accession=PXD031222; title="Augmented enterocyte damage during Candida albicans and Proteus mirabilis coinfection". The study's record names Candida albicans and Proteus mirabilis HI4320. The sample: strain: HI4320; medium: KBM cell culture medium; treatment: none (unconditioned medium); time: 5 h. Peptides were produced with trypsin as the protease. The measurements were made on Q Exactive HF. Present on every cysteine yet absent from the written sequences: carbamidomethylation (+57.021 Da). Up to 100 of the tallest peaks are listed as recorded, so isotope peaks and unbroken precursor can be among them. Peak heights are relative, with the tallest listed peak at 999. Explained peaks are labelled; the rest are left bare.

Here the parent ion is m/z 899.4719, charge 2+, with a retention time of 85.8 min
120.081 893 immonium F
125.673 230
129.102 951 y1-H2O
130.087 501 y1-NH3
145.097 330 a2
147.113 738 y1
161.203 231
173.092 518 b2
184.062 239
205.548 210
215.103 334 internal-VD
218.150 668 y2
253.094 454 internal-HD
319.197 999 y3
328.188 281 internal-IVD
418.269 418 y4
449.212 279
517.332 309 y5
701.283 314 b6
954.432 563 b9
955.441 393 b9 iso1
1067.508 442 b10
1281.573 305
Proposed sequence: TAFEHDGPVIVDVVTAK
Probability: 99%
Elemental formula: C81H128N20O26; Matched intensity: 86%; Bond coverage: 9 of 16; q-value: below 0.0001; Protein's organism: Proteus mirabilis; Measured neutral mass: 1796.929 Da; Residues whose order the peaks leave open: T1-A2, F3-D6, G7-V9, V11-D12